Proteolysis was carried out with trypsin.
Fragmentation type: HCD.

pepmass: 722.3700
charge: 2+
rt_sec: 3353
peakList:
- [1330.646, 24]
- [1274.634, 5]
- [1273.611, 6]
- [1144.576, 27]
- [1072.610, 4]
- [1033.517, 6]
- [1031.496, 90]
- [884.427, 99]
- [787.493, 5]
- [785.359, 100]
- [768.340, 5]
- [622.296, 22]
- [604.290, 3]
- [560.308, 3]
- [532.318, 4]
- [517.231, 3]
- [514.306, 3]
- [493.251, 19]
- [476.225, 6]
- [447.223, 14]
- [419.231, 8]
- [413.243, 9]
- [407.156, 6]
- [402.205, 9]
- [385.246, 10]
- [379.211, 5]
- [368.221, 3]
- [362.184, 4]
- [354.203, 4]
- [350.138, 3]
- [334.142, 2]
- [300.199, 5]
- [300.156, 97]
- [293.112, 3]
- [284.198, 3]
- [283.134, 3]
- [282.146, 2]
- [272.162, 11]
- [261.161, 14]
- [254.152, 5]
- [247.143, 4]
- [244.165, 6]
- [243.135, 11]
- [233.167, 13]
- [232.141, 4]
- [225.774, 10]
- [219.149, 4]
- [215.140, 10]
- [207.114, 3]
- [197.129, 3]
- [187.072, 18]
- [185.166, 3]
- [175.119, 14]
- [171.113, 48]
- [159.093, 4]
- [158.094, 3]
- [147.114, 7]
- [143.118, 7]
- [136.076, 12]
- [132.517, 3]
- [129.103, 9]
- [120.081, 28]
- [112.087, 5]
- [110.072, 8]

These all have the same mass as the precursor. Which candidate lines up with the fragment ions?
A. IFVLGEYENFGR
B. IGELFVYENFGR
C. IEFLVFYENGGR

Chosen: B (IGELFVYENFGR).

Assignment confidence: very strong
Matched peaks:
112.09: imm(R-NH3)
120.08: imm(F)
136.08: imm(Y)
143.12: a2
158.09: y1-NH3
171.11: b2
175.12: y1
187.07: int GE
215.14: int EL-CO
219.15: int FV-CO
232.14: y2
233.17: int LF-CO
243.14: int EL
247.14: int FV
261.16: int LF
272.16: a3
282.15: b3-H2O
293.11: int YE
300.16: b3
362.18: y3-NH3
379.21: y3
385.25: a4
407.16: int YEN
413.24: b4
447.22: int GELF
476.23: y4-NH3
493.25: y4
560.31: b5
604.29: y5-H2O
622.30: y5
768.34: y6-NH3
785.36: y6
884.43: y7
1031.50: y8
1144.58: y9
1330.65: y11